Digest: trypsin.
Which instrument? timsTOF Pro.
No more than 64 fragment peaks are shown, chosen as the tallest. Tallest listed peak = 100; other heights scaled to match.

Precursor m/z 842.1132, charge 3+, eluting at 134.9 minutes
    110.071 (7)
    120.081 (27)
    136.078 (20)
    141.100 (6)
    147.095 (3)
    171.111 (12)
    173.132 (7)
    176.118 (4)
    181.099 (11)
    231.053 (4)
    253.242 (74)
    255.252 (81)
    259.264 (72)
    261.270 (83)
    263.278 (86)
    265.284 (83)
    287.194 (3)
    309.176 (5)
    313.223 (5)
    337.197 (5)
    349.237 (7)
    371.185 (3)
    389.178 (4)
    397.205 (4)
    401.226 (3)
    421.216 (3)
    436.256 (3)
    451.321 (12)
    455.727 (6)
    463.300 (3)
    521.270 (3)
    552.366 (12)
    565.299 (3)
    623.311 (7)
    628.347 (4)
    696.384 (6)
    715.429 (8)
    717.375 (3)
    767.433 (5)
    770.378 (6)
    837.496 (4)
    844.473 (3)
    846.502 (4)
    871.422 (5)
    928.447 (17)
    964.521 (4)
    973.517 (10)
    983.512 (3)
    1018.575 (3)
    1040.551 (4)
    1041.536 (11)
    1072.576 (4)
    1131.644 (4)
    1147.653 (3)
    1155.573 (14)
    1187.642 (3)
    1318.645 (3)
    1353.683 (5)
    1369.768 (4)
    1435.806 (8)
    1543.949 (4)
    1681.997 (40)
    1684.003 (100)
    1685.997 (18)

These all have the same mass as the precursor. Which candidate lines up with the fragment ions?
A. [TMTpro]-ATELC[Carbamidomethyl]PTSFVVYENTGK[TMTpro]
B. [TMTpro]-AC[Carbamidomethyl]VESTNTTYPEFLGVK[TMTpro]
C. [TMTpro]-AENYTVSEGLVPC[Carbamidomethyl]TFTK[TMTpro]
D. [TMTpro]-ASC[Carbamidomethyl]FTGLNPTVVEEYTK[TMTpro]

The answer is D. Count the b and y ions that match: 1 for A, 1 for B, 2 for C and 14 for D.

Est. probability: 99%
Fragment matches:
| m/z | ion |
|---|---|
| 120.08 | immonium F |
| 136.08 | immonium Y |
| 451.32 | y1 |
| 552.37 | y2 |
| 623.31 | b3 |
| 628.35 | y8-NH3²⁺ |
| 715.43 | y3 |
| 770.38 | b4 |
| 844.47 | y4 |
| 871.42 | b5 |
| 928.45 | b6 |
| 973.52 | y5 |
| 1041.54 | b7 |
| 1072.58 | y6 |
| 1155.57 | b8 |
| 1353.68 | b10 |
| 1369.77 | y9 |